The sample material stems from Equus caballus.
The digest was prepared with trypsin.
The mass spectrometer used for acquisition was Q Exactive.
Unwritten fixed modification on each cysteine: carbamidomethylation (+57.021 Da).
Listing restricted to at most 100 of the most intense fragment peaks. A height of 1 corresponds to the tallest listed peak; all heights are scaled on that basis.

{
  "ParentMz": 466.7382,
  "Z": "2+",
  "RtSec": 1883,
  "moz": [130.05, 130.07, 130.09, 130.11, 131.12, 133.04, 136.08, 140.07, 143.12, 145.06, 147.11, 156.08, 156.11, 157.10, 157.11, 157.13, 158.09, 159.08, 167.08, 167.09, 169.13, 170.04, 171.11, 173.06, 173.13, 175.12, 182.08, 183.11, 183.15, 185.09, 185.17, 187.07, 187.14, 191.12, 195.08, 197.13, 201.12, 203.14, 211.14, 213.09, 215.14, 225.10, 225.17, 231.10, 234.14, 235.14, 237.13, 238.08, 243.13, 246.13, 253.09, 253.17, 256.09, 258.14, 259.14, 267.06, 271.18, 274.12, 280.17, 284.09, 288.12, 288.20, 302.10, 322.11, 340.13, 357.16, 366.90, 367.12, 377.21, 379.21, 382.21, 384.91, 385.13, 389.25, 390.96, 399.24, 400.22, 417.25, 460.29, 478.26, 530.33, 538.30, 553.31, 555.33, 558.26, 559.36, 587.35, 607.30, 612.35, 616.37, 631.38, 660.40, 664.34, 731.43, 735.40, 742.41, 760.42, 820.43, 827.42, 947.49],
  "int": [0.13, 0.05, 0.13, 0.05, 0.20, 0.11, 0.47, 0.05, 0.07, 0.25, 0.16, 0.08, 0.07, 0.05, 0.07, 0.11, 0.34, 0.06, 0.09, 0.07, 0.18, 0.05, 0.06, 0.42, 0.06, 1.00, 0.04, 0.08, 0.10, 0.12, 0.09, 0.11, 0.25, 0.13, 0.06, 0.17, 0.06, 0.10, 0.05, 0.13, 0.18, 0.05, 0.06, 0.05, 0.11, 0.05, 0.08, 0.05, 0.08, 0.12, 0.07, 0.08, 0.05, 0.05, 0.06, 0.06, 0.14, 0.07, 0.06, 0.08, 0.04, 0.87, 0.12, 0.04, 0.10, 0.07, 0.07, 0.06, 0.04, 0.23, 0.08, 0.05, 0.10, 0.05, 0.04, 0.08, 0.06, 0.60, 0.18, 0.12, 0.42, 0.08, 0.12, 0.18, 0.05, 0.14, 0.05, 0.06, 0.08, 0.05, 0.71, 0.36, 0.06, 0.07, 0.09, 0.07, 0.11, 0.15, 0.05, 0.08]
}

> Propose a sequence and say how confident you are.
DGETIELR
Assignment confidence: secure

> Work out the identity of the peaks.
175.12 [y1], 288.20 [y2], 631.38 [y5], 417.25 [y3], 173.06 [b2], 530.33 [y4], 158.09 [y1-NH3], 187.14 [internal TI-CO], 145.06 [a2], 215.14 [internal TI], 197.13 [internal TI-H2O], 271.18 [y2-NH3], 213.09 [internal ET-H2O], 302.10 [b3], 187.07 [internal GE], 760.42 [y6], 385.13 [b4-H2O], 399.24 [y3-H2O], 243.13 [internal IE], 284.09 [b3-H2O], 742.41 [y6-H2O], 157.11 [y1-H2O], 400.22 [y3-NH3], 159.08 [internal GE-CO], 231.10 [internal ET], 288.12 [internal GET]
Probably co-isolated: LCTVATLR (2+, m/z 467.27): 274.12 [b2], 389.25 [y3], 460.29 [y4], 559.36 [y5], 660.40 [y6], 820.43 [y7]